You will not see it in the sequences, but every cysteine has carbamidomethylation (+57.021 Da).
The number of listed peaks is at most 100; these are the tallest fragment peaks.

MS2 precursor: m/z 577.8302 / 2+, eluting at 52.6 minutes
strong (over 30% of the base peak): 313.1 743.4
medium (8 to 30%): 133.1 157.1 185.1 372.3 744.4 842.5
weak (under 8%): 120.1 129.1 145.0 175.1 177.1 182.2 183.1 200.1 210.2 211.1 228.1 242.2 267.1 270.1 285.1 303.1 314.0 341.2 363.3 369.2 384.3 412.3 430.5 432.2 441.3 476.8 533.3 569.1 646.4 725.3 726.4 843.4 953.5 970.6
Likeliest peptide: ALQVPLTEGAR [0.99]
Modified residues: none
Chemical formula: C50H87N15O16
Calculated monoisotopic mass: 1153.6455 Da
Precursor mass error: +0.3 ppm
Matched intensity: 80%
Backbone bonds with an ion: 7 of 10
From protein: Excinuclease ABC subunit UvrB (uvrB, A0A7Y7QYT3)
What each peak is: 175.1 [y1], 303.1 [y3], 533.3 [y5], 646.4 [y6], 743.4 [y7], 372.3 [y7^2], 842.5 [y8], 970.6 [y9], 185.1 [b2], 313.1 [b3], 412.3 [b4], 228.1 [y2-H2O], 476.8 [y9-H2O^2], 384.3 [a4], 157.1 [y1-H2O or a2], 744.4 [y7 M+1], 843.4 [y8 M+1]

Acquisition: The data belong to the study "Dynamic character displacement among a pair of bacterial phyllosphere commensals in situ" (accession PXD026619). The study covers Rhizobium sp. Leaf68 and Sphingomonas sp. Leaf257. Enzyme: trypsin. Tandem mass spectra were obtained on Orbitrap Fusion by means of HCD fragmentation. Fragment tolerance: 0.5 m/z.